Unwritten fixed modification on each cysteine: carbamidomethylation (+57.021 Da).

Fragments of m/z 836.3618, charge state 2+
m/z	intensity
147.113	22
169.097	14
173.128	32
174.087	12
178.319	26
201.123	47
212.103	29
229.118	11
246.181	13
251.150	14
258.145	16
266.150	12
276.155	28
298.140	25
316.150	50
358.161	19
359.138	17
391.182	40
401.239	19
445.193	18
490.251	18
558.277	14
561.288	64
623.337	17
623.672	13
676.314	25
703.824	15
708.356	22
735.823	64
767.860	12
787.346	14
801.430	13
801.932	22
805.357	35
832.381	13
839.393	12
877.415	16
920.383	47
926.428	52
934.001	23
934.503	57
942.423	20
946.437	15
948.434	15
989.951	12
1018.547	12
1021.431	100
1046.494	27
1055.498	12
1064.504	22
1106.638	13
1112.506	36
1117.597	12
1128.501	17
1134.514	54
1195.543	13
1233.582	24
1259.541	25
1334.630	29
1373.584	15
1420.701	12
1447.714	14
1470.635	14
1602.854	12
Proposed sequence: NSPNM[Oxidation]WSMFAVDEK
ID confidence: confident
Competing matches: none in contention
Formula: C72H106N18O24S2 | Theoretical neutral mass: 1670.7069 Da | Error: +1.3 ppm | Bond coverage: 12 of 13 | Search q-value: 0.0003 | Stretches of unproven order: N1-S2
Marked peaks: y1 = 147.113, a2 = 174.087, y2-H2O = 258.145, y2 = 276.155, int PNM[Oxidation] = 359.138, y3 = 391.182, y4 = 490.251, y5 = 561.288, y12-CH4SO 2+ = 703.824, y6 = 708.356, y12 2+ = 735.823, y7 = 839.393, y8 = 926.428, y9 = 1112.506, y10-CH4SO = 1195.543, y10 = 1259.541, y11 = 1373.584, y12 = 1470.635

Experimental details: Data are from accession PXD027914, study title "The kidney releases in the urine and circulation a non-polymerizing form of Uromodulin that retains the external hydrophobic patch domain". Experimental condition: organism: Homo sapiens; method: Orbitrap Fusion Lumos, trypsin digest, EThcD. Digested with trypsin. Method used for fragmentation: HCD.